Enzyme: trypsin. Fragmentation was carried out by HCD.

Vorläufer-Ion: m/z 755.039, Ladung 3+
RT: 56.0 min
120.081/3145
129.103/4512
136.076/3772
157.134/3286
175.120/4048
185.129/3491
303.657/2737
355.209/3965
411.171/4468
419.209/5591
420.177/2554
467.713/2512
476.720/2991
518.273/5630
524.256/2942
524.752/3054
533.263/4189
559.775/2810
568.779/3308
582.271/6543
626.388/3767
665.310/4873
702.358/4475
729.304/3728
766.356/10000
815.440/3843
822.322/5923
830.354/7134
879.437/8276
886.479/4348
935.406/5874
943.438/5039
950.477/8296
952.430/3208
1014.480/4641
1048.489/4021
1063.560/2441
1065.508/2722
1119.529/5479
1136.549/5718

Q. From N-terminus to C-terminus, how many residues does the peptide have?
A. Its length is 19 residues.

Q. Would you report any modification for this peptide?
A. Yes, report oxidation on M15 and oxidation on M18.

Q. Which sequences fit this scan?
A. QNEQMHALLAIALTM(+15.99)YPM(+15.99)R [very strong, 99%]

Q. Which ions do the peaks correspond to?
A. 136.076 immonium Y, 157.134 internal AL-CO, 175.120 y1, 185.129 internal AL, 355.209 y3-CH4SO, 411.171 b7-H2O++, 419.209 y3, 420.177 b7++, 467.713 b8-H2O++, 476.720 b8++, 518.273 y4-CH4SO, 524.256 b9-H2O++, 524.752 b9-NH3++, 533.263 b9++, 559.775 b10-H2O++, 568.779 b10++, 582.271 y4, 665.310 y5-CH4SO, 729.304 y5, 766.356 y6-CH4SO, 822.322 b7-NH3, 830.354 y6, 879.437 y7-CH4SO, 935.406 b8-NH3, 943.438 y7, 950.477 y8-CH4SO, 952.430 b8, 1014.480 y8, 1048.489 b9-NH3, 1063.560 y9-CH4SO, 1065.508 b9, 1119.529 b10-NH3, 1136.549 b10

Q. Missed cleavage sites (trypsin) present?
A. No missed cleavages.